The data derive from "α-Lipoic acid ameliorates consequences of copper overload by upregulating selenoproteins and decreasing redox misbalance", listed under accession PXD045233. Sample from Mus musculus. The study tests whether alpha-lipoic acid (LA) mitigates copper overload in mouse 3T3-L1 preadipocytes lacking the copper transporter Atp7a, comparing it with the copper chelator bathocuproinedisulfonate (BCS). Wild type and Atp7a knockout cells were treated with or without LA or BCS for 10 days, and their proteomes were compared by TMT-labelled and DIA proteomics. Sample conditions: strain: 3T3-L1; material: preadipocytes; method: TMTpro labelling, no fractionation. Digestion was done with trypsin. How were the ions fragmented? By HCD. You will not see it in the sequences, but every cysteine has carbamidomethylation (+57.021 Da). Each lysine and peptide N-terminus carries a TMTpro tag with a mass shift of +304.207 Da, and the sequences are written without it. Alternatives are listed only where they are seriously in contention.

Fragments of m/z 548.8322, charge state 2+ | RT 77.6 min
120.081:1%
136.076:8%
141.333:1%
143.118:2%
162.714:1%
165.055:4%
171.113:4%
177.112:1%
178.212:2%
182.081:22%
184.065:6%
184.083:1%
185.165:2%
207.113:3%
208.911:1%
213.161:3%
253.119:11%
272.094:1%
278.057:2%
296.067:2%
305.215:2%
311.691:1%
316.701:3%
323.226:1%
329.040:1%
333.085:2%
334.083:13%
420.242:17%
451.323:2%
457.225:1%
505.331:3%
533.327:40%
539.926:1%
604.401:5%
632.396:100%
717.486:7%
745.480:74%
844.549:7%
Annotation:
Y immonium	136.076
internal VA-CO	143.118
internal VA	171.113
y1	182.081
internal IV-CO	185.165
internal IV	213.161
y2	253.119
whole tag	305.215
b1	420.242
a2	505.331
b2	533.327
a3	604.401
b3	632.396
a4	717.486
b4	745.480
b5	844.549
Rank 1: DIVLVAY
Certainty: secure
Lower-ranked matches: none
Modified residues: only the fixed ones
Monoisotopic mass: 1095.6501 Da
Intensity explained: 85%
Cleavages seen: 6 of 6